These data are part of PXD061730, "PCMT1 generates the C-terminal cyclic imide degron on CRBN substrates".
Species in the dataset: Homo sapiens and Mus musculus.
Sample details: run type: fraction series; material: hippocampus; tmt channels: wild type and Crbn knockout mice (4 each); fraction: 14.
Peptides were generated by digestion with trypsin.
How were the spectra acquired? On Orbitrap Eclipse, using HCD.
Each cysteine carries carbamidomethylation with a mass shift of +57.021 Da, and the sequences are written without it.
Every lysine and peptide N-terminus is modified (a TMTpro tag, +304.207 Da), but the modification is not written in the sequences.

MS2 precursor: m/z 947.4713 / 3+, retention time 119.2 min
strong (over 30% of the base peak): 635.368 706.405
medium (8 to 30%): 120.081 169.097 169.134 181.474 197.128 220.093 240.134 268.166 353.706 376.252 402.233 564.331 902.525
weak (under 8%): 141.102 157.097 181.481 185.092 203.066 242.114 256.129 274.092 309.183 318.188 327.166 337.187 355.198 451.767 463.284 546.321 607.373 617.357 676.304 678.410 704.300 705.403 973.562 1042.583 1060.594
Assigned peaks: {"y2": 220.093, "b1": 376.252, "b2": 463.284, "b3": 564.331, "b4": 635.368, "b5": 706.405, "b7": 902.525, "b8": 973.562, "b9": 1060.594, "y2-NH3": 203.066, "b3-H2O": 546.321, "b4-H2O": 617.357, "b9-H2O": 1042.583, "a4": 607.373, "a5": 678.410, "internal AP-CO": 141.102, "internal SP-CO": 157.097, "internal AP": 169.097, "internal PV-CO": 169.134, "internal SP": 185.092, "internal PV": 197.128, "internal AAP": 240.134, "internal SPG": 242.114, "internal ASP": 256.129, "internal APV": 268.166, "internal ASPA": 327.166, "internal PAAP": 337.187, "internal PVAS": 355.198, "Imm-F": 120.081}
Possible identities:
#1 ASTAAPVASPAAPSPGSSGGGGFFSSLSN [good, 90%]
Modified residues: only the fixed ones
Molecular formula: C117[13C]7H191N31[15N]2O43
Calculated monoisotopic mass: 2839.3949 Da
Error: -1.0 ppm
Backbone bonds with an ion: 9 of 28
Protein match: Synapsin-1 (Syn1, O88935)
Position in protein: 54-82
Observed mass: 2839.392 Da
Termini: one end was not made by the enzyme
Order not shown by the fragments: P6-V7, P10-L27, S28-N29